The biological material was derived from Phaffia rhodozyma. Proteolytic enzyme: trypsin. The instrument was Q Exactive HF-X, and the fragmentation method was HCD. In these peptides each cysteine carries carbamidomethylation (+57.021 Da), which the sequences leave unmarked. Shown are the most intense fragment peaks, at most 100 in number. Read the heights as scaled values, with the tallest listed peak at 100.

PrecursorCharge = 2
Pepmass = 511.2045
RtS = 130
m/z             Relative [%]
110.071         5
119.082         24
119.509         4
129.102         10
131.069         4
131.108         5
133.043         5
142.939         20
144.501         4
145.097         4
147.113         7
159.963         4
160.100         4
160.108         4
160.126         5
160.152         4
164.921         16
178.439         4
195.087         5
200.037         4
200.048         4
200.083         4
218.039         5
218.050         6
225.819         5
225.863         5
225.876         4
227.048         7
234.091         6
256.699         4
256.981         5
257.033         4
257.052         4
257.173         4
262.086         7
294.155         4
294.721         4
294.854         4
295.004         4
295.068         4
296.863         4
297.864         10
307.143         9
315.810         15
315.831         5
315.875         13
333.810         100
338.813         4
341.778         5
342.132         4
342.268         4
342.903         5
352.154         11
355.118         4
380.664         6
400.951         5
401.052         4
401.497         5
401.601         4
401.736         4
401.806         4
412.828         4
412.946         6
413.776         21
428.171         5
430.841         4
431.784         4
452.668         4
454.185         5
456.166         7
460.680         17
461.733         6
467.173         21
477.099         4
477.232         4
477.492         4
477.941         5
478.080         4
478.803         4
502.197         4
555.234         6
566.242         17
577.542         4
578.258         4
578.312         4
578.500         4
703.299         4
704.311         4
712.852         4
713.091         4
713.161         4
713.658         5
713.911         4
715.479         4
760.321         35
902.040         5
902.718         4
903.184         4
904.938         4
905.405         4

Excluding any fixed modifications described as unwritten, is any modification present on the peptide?
No.

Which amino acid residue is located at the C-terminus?
Lysine, i.e. K.

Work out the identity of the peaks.
110.071 H immonium | 129.102 y1-H2O | 133.043 C(cam) immonium | 147.113 y1 | 234.091 a2 | 262.086 b2 | 294.155 GHV internal | 307.143 y2 | 352.154 y5++ | 355.118 CGH internal | 380.664 y6++ | 428.171 a4 | 454.185 CGHV internal | 456.166 b4 | 460.680 y7++ | 467.173 y3 | 502.197 prec-H2O++ | 555.234 b5 | 566.242 y4 | 703.299 y5 | 760.321 y6

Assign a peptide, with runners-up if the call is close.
{"TCGHVCCK": "near certain"}

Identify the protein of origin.
Uncharacterized conserved protein (A0A0F7SQD8), residues 266 to 273.